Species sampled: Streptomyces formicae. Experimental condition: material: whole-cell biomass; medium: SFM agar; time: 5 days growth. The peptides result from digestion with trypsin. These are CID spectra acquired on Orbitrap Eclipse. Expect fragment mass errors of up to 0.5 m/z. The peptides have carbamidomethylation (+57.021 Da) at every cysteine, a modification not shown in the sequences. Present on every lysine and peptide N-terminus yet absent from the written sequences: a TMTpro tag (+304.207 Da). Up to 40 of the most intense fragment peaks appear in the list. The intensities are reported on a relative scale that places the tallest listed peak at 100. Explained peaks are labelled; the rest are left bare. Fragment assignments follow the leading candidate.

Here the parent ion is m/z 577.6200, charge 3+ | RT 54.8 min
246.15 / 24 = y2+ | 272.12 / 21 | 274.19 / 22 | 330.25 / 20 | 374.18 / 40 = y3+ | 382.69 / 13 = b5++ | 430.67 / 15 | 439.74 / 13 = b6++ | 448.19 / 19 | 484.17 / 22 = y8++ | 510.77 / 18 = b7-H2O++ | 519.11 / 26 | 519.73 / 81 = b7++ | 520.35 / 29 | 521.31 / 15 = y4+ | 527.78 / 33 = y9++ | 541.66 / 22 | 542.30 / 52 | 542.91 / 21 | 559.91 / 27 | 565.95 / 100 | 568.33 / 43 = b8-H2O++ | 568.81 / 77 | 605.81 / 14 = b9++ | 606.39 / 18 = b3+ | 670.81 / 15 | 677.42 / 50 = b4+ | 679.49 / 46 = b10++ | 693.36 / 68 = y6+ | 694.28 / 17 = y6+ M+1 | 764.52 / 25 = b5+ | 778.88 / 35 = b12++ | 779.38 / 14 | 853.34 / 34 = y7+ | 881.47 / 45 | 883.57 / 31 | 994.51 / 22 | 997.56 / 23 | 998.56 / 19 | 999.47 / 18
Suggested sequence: LTSASNCDGFQAR (confidence 99%)
Calculated monoisotopic mass: 1729.8378 Da
Error: +0.2 ppm
Backbone bonds with an ion: 9 of 12
Protein match: Serine--tRNA ligase (serS, A0ABY3X2E1)
Protein positions: 349-361
Measured neutral mass: 1729.838 Da
Peptide ends: one end was not made by the enzyme
Stretches of unproven order: L1-S3, D8-G9